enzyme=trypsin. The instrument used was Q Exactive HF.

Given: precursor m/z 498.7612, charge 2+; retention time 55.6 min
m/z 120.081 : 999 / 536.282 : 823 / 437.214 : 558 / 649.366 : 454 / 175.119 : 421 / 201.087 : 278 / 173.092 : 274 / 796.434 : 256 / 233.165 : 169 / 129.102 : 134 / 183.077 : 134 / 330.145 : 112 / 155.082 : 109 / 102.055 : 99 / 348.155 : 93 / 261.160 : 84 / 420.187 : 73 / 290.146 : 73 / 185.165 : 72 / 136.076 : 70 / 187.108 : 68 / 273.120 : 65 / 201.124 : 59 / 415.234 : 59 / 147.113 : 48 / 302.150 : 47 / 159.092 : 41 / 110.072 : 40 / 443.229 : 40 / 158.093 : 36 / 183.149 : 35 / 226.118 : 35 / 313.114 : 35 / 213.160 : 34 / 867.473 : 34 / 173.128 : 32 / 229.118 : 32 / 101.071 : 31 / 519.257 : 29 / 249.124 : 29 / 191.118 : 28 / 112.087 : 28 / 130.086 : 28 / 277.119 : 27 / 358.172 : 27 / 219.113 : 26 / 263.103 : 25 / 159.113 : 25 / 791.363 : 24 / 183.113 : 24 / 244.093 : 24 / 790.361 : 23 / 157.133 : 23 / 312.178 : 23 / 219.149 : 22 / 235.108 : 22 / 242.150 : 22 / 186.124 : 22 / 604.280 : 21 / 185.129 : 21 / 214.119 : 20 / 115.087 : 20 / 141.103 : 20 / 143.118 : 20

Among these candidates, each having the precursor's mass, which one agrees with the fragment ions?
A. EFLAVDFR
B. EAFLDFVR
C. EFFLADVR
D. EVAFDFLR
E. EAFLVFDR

Option E, EAFLVFDR. Ion matches (b and y): 5 for A, 7 for B, 3 for C, 3 for D and 9 for E.

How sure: near certain, 99%
Annotated peaks: a1 102.06 | imm R-17 112.09 | imm F 120.08 | y1-17 158.09 | a2 173.09 | y1 175.12 | b2-18 183.08 | int. LV-28 185.17 | int. AF-28 191.12 | b2 201.09 | int. LV 213.16 | int. AF 219.11 | int. FL-28 233.17 | int. FD-28 235.11 | int. FL 261.16 | int. FD 263.10 | y2-17 273.12 | y2 290.15 | b3-18 330.15 | b3 348.16 | y3-17 420.19 | y3 437.21 | b4-18 443.23 | y4-17 519.26 | y4 536.28 | y5 649.37 | y6 796.43 | y7 867.47